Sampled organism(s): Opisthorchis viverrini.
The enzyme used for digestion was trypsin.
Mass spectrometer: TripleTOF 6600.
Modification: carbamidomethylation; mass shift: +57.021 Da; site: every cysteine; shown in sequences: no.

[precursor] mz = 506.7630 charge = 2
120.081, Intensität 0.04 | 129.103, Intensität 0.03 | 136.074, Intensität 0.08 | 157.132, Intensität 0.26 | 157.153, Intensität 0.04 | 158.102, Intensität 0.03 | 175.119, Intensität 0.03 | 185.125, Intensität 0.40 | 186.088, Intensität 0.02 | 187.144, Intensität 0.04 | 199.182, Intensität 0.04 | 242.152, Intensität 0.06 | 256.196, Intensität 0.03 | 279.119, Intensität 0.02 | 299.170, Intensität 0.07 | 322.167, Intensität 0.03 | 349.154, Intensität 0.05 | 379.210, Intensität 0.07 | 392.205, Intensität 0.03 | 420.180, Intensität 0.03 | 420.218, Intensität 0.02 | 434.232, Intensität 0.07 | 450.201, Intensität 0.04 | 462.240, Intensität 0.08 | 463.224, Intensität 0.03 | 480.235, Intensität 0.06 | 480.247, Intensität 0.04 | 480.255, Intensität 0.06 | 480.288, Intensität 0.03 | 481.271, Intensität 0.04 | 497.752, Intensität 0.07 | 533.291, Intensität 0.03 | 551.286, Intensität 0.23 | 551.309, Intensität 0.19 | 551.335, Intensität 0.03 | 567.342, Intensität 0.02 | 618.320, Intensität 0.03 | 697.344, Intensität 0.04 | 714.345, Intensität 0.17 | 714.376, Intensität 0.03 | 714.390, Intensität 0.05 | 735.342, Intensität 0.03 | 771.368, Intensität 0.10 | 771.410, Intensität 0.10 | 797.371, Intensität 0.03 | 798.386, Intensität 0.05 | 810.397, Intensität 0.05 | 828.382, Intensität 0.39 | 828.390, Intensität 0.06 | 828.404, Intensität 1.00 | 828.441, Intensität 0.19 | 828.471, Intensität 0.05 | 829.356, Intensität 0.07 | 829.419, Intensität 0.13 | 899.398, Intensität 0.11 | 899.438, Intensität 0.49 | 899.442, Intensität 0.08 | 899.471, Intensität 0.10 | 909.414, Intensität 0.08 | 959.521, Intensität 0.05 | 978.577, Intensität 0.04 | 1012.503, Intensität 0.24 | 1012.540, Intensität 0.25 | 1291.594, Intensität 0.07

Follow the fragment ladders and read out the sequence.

Given a precursor m/z of 506.7630 and a charge of 2+, the neutral mass equals 1011.511 Da.

Reading from the C-terminal end, the y series starts at water plus a proton (19.018):
y1 175.119: +156.101 = R
y3 379.210: +204.091 = a gap that may be F + G (this step gives no order)
y4 480.255: +101.045 = T
y5 551.286: +71.031 = A
y6 714.345: +163.059 = Y
y7 771.368: +57.023 = G
y8 828.404: +57.036 = G
y9 899.438: +71.034 = A
Last y ion to whole peptide (MH+): 113.08 = L/I

b series, read from the N-terminus, starting from a proton (1.007):
b2 185.125: +184.118 = a gap that may be A + L/I (this step gives no order)
b3 242.152: +57.027 = G
b4 299.170: +57.018 = G
b5 462.240: +163.070 = Y

These singly charged ions give only part of the sequence: LAGGYAT<204.091>R. Read L as L or I.

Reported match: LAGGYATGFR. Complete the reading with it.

GF accounts for the 204.091 gap (calc. 204.090).
Whole peptide: calculated 1011.514 Da, measured 1011.511.

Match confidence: 99%
Assignments:
- 175.119: y1
- 379.210: y3
- 480.255: y4
- 551.286: y5
- 714.345: y6
- 771.368: y7
- 828.404: y8
- 899.438: y9
- 185.125: b2
- 242.152: b3
- 299.170: b4
- 462.240: b5
- 463.224: y4-NH3
- 533.291: y5-H2O
- 697.344: y6-NH3
- 810.397: y8-H2O
- 157.132: a2
- 497.752: prec-H2O++
- 186.088: internal AGG
- 120.081: F immonium
- 136.074: Y immonium